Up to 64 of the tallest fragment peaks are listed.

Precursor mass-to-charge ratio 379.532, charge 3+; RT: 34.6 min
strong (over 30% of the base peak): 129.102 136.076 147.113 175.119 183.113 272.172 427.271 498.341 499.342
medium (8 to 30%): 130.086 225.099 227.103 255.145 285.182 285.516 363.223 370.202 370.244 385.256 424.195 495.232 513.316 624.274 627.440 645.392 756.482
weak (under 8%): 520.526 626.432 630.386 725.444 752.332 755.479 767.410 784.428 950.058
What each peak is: {"175.119": "y1", "255.145": "y2-NH3", "272.172": "y2", "385.256": "y3", "424.195": "b5", "495.232": "b6", "513.316": "y4", "624.274": "b7", "752.332": "b8", "767.410": "y7-NH3", "784.428": "y7"}
First choice: GASHAAEQLPR
Assignment confidence: 99%
Competing matches: none in contention
PTMs: none | Chemical formula: C47H77N17O16 | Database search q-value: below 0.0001 | Organism: Homo sapiens | Observed mass: 1135.574 Da

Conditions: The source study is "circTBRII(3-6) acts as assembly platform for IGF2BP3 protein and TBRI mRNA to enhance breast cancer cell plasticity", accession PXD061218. Source organism: Homo sapiens. The sample: strain: MDA-MB-231; material: cell lysate; extract: RNA pull-down with biotinylated antisense probe, on-bead tryptic digest. Proteins were proteolysed with trypsin. Fragmentation by HCD; spectra measured on Orbitrap Exploris 480.